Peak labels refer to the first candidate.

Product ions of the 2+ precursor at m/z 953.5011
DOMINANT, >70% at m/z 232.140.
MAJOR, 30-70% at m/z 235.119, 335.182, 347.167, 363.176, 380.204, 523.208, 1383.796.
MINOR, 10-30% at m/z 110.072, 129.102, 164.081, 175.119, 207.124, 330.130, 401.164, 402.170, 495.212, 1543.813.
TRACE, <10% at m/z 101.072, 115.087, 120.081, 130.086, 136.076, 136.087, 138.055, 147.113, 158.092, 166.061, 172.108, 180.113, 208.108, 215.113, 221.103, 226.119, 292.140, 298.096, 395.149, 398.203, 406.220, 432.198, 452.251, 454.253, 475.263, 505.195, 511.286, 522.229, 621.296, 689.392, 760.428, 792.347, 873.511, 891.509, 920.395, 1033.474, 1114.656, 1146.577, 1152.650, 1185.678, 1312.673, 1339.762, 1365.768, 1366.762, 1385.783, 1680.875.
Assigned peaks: {"175.119": "y1", "232.140": "y2", "347.167": "y3", "475.263": "y4", "689.392": "y6", "760.428": "y7", "873.511": "y8", "1114.656": "y10", "1185.678": "y11", "1383.796": "y13", "1543.813": "y14", "1680.875": "y15", "226.119": "b3", "363.176": "b4", "523.208": "b5", "792.347": "b8", "920.395": "b9", "1033.474": "b10", "1146.577": "b11", "158.092": "y1-NH3", "215.113": "y2-NH3", "1365.768": "y13-H2O", "1366.762": "y13-NH3", "208.108": "b3-H2O", "505.195": "b5-H2O", "101.072": "a2", "335.182": "a4", "495.212": "a5", "207.124": "internal PH-CO", "235.119": "internal PH", "292.140": "internal GPH", "298.096": "internal HC(+57.02)", "395.149": "internal PHC(+57.02)", "398.203": "internal PTAQ", "511.286": "internal PTAQL", "110.072": "imm. H"}
ID: AGPHC(+57.02)PTAQLIATLKN(+0.98)GR
Reliability: high, 99%
Other possibilities: -
Modified residues: carbamidomethylation on C5 and deamidation on N16 | Theoretical neutral mass: 1904.9891 Da | Explained intensity: 70% | Bond coverage: 13 of 17 | Measured neutral mass: 1904.988 Da

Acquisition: Taxon: Homo sapiens. Sample details: material: peripheral blood mononuclear cells; treatment: untreated control; extract: cytoplasmic proteins; method: LC-MS/MS, Q Exactive. Peptides were generated by digestion with trypsin. The fragmentation method was HCD.